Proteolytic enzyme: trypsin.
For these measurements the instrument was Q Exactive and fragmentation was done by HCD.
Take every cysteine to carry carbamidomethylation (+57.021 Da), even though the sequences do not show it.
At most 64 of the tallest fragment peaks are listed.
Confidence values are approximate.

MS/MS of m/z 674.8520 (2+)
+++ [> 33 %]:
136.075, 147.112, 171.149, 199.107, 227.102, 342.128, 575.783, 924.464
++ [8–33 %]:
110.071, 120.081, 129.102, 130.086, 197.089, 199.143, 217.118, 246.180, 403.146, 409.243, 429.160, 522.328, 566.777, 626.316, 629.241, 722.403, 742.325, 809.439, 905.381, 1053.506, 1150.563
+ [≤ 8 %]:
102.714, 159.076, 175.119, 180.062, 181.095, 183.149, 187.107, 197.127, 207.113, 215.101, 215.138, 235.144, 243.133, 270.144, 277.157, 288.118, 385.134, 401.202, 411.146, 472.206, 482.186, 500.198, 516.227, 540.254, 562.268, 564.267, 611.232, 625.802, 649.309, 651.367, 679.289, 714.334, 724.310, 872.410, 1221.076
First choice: VVPEDSAEIYVK
How sure: very strong
Lower-ranked matches: nothing close
Molecular formula: C61H97N13O21
Labelled peaks: 129.102 = y1-H2O, 130.086 = y1-NH3, 136.075 = immonium Y, 147.112 = y1, 159.076 = int SA, 171.149 = a2, 197.127 = int VP, 199.107 = int PE-CO, 199.143 = b2, 215.138 = int EI-CO, 227.102 = int PE, 243.133 = int EI, 246.180 = y2, 288.118 = int SAE, 342.128 = int PED, 401.202 = int SAEI, 403.146 = int EDSA, 409.243 = y3, 429.160 = int PEDS, 500.198 = int PEDSA, 522.328 = y4, 566.777 = y10-H2O++, 575.783 = y10++, 629.241 = int PEDSAE, 651.367 = y5, 722.403 = y6, 809.439 = y7, 924.464 = y8, 1053.506 = y9, 1150.563 = y10